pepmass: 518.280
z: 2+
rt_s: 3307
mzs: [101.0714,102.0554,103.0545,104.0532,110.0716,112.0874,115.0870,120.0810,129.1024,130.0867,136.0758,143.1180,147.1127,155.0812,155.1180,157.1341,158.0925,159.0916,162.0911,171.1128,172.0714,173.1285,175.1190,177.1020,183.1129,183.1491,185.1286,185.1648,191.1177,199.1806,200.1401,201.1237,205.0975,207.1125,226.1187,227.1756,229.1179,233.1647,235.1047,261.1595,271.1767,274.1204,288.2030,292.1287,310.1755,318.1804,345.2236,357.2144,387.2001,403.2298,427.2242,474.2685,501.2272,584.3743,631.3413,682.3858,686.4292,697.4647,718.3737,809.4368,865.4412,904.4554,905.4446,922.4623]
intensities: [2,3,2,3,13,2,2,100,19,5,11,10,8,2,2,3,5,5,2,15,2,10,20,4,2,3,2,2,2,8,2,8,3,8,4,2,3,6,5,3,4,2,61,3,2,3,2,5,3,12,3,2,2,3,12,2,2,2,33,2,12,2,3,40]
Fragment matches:
- y1 +R, 175.1190
- y2 +L, 288.2030
- y3 +D, 403.2298
- y5 +ID, 631.3413
- y6 +S, 718.3737
- y7 +F, 865.4412
- y8 +G, 922.4623
- b2 +IG, 171.1128
- b3 +F, 318.1804
- y1-NH3, 158.0925
- y2-NH3, 271.1767
- y4-NH3, 501.2272
- y8-H2O, 904.4554
- y8-NH3, 905.4446
- b4-H2O, 387.2001
- a2, 143.1180
- SI-CO internal, 173.1285
- GF-CO internal, 177.1020
- SI-H2O internal, 183.1129
- SI internal, 201.1237
- GF internal, 205.0975
- ID internal, 229.1179
- GFS-H2O internal, 274.1204
- GFS internal, 292.1287
- immonium R-NH3, 112.0874
- immonium F, 120.0810
Peptide: IGFSIDDLR [99%]
Modified residues: none; Molecular formula: C46H74N12O15; Matched intensity: 71%; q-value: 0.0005

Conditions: Enzyme: trypsin. The peptide ions were fragmented by HCD; the mass spectrometer was Q Exactive HF.